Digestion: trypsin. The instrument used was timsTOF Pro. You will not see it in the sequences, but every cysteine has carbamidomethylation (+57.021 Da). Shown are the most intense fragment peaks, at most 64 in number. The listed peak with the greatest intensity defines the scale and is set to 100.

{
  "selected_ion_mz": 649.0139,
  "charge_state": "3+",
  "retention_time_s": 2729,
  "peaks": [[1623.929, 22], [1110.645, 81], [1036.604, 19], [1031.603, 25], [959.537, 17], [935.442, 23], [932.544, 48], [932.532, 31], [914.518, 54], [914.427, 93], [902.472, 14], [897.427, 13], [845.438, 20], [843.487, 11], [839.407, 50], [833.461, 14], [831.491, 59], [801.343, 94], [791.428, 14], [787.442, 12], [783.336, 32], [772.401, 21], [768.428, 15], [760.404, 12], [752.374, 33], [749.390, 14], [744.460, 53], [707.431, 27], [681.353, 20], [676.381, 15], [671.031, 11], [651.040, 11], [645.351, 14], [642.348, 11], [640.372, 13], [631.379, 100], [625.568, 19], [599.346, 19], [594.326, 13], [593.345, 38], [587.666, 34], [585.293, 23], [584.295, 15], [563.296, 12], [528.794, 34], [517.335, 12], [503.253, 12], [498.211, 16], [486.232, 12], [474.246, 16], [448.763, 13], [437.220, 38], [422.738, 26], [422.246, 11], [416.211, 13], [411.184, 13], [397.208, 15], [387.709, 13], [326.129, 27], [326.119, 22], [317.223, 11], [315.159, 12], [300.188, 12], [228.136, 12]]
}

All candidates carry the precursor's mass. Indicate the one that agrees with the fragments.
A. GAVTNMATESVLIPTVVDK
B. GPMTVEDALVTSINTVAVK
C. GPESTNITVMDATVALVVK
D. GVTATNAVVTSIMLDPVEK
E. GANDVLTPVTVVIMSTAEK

Option B. Matched fragment ions of the b and y series: 1 for A, 10 for B, 0 for C, 1 for D and 0 for E.

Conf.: 99%
Ions assigned:
ion	m/z
y3-17	300.19
y3	317.22
TSIN internal	416.21
b5	486.23
y5	517.34
y6	631.38
y7	744.46
b8-18	783.34
b8	801.34
y8	831.49
b9	914.43
y9-18	914.52
y9	932.54
y10	1031.60